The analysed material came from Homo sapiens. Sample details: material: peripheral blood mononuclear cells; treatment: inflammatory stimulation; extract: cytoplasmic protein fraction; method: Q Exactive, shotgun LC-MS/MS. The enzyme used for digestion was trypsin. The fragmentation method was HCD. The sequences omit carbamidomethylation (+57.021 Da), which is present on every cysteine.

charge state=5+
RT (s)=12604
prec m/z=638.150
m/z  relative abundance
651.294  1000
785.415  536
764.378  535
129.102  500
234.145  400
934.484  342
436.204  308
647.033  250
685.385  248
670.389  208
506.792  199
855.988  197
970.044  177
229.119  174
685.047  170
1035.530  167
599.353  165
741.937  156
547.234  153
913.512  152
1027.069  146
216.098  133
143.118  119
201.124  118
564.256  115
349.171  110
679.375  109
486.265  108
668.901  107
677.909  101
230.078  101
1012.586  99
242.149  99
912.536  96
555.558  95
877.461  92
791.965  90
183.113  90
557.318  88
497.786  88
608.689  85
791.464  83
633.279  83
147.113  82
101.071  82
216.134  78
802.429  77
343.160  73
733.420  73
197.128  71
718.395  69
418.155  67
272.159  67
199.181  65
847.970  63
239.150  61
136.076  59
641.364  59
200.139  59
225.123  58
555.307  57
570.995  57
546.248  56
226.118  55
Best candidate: VRTELADKVTKLQVELDNVTGLLSQSDSK
Est. probability: 99%
Next best: none
Mods: none
Matched intensity: 90%
Bond coverage: 24 of 28
Source protein: Myosin-9 (MYH9, P35579)
Protein positions: 1267-1295
Labelled peaks:
y1: 147.113
y2: 234.145
y3: 349.171
y4: 436.204
y5: 564.256
y6: 651.294
y7: 764.378
y8: 877.461
y9: 934.484
y10: 1035.530
b4: 486.265
b5: 599.353
b6: 670.389
b7: 785.415
b8: 913.512
b9: 1012.586
b9^2: 506.792
b10^2: 557.318
b12^2: 677.909
b13^2: 741.937
b14^2: 791.464
b15^2: 855.988
b15^3: 570.995
b16^2: 912.536
b16^3: 608.689
b17^2: 970.044
b17^3: 647.033
b18^2: 1027.069
b18^3: 685.047
y1-H2O: 129.102
y2-H2O: 216.134
y5-H2O: 546.248
y5-NH3: 547.234
y6-H2O: 633.279
b2-NH3: 239.150
b9-H2O^2: 497.786
b12-H2O^2: 668.901
b13-NH3^2: 733.420
VT-H2O internal: 183.113
VT internal: 201.124
SQ internal: 216.098
VE internal: 229.119
DN internal: 230.078
LQ internal: 242.149
TGL internal: 272.159
LDN internal: 343.160
SQSD internal: 418.155
imm(Q): 101.071
b18^3 13C: 685.385
b14^2 13C: 791.965